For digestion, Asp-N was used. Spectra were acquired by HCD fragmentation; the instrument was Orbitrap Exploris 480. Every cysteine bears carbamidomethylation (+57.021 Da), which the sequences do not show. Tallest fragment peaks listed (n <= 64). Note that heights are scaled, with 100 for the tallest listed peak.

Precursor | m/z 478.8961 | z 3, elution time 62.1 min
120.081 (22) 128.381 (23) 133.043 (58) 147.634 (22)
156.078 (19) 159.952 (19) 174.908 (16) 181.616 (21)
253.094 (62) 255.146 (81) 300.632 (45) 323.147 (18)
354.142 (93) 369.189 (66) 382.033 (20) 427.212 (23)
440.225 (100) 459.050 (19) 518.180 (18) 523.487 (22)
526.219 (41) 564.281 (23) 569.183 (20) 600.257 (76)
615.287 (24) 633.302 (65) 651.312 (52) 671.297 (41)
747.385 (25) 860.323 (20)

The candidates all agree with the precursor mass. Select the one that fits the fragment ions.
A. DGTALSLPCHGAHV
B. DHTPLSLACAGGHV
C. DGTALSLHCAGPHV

DHTPLSLACAGGHV, choice B.

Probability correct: 0.99
Ion assignments:
133.043 immonium C(cam)
253.094 b2+
255.146 y2+
300.632 y6++
323.147 int AGGH
354.142 b3+
369.189 y4+
440.225 y5+
564.281 b5+
600.257 y6+
633.302 b6-H2O+
651.312 b6+
671.297 y7+